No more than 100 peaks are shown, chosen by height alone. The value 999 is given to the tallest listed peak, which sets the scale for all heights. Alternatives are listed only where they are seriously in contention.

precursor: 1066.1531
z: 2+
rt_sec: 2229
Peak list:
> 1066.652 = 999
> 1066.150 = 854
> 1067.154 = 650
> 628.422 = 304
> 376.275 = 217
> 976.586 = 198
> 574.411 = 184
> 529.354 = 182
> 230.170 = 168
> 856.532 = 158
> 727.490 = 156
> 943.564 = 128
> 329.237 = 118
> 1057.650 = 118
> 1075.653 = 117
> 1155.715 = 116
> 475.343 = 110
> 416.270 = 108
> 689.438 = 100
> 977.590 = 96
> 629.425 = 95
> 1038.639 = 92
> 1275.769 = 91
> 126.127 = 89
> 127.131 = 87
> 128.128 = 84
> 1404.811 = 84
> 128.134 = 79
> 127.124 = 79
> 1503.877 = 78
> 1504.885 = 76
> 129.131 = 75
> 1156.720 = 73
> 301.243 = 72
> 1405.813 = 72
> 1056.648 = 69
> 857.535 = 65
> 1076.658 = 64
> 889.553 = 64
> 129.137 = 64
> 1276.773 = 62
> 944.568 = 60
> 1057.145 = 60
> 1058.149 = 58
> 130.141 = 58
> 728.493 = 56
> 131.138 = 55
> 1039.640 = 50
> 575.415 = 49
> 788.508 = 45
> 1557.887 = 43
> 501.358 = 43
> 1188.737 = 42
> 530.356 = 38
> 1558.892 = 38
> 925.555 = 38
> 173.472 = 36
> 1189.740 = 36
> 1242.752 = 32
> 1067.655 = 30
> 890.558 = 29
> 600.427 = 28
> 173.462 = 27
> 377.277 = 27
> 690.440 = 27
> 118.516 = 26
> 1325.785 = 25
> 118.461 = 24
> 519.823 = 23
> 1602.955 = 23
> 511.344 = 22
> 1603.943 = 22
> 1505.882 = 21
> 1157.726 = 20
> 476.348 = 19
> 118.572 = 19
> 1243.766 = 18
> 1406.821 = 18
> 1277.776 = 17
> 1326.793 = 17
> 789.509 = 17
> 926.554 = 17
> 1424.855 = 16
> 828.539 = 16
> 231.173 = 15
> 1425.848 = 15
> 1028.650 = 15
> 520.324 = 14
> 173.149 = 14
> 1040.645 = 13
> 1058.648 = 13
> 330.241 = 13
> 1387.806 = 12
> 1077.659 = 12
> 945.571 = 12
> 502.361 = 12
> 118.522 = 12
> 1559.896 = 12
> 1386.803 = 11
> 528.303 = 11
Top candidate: (+229.16)-VSLVVESLVSTVDVVK(+229.16) 99%
Mods: a TMT 6/10/11-plex tag on the N-terminus and a TMT 6/10/11-plex tag on K16
Theoretical neutral mass: 2130.2917 Da
Backbone bonds with an ion: 15 of 15
From protein: Adenylyl cyclase-associated protein (CTHT_0034130, G0S645)
Organism: Chaetomium thermophilum
Measured neutral mass: 2130.292 Da
Order taken from the database: none
Annotated peaks: 126.127 -> reporter ion, 127.124 -> reporter ion, 127.131 -> reporter ion, 128.128 -> reporter ion, 128.134 -> reporter ion, 129.131 -> reporter ion, 129.137 -> reporter ion, 130.141 -> reporter ion, 131.138 -> reporter ion, 230.170 -> cleaved tag, 231.173 -> cleaved tag M+1, 301.243 -> a1, 329.237 -> b1, 330.241 -> b1 M+1, 376.275 -> y1, 377.277 -> y1 M+1, 416.270 -> b2, 475.343 -> y2, 476.348 -> y2 M+1, 501.358 -> a3, 502.361 -> a3 M+1, 511.344 -> b3-H2O, 529.354 -> b3, 530.356 -> b3 M+1, 574.411 -> y3, 575.415 -> y3 M+1, 600.427 -> a4, 628.422 -> b4, 629.425 -> b4 M+1, 689.438 -> y4, 690.440 -> y4 M+1, 727.490 -> b5, 728.493 -> b5 M+1, 788.508 -> y5, 789.509 -> y5 M+1, 828.539 -> a6, 856.532 -> b6, 857.535 -> b6 M+1, 889.553 -> y6, 890.558 -> y6 M+1, 925.555 -> b7-H2O, 926.554 -> b7-H2O M+1, 943.564 -> b7, 944.568 -> b7 M+1, 945.571 -> b7 M+2, 976.586 -> y7, 977.590 -> y7 M+1, 1028.650 -> a8, 1038.639 -> b8-H2O, 1039.640 -> b8-H2O M+1, 1040.645 -> b8-H2O M+2, 1056.648 -> b8, 1066.150 -> parent++, 1066.652 -> parent++ M+1, 1067.154 -> parent++ M+2, 1067.655 -> parent++ M+3, 1075.653 -> y8, 1076.658 -> y8 M+1, 1077.659 -> y8 M+2, 1155.715 -> b9, 1156.720 -> b9 M+1, 1157.726 -> b9 M+2, 1188.737 -> y9, 1189.740 -> y9 M+1, 1242.752 -> b10, 1275.769 -> y10, 1276.773 -> y10 M+1, 1277.776 -> y10 M+2, 1325.785 -> b11-H2O, 1326.793 -> b11-H2O M+1, 1386.803 -> y11-H2O, 1387.806 -> y11-H2O M+1, 1404.811 -> y11, 1405.813 -> y11 M+1, 1406.821 -> y11 M+2, 1424.855 -> b12-H2O, 1425.848 -> b12-H2O M+1, 1503.877 -> y12, 1504.885 -> y12 M+1, 1505.882 -> y12 M+2, 1557.887 -> b13, 1558.892 -> b13 M+1, 1559.896 -> b13 M+2, 1602.955 -> y13

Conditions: Taxon: Thermochaetoides thermophila. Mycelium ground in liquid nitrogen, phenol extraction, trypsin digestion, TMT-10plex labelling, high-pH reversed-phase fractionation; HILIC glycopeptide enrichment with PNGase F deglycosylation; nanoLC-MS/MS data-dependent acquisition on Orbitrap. The sample: strain: CGMCC 3.17990; material: mycelium; medium: CCM medium; time: 3 days growth; temperature: 30, 50 and 55 °C mixed in one TMT set; fraction: 18. The proteins had been digested by trypsin. Acquired on Q Exactive Plus with HCD.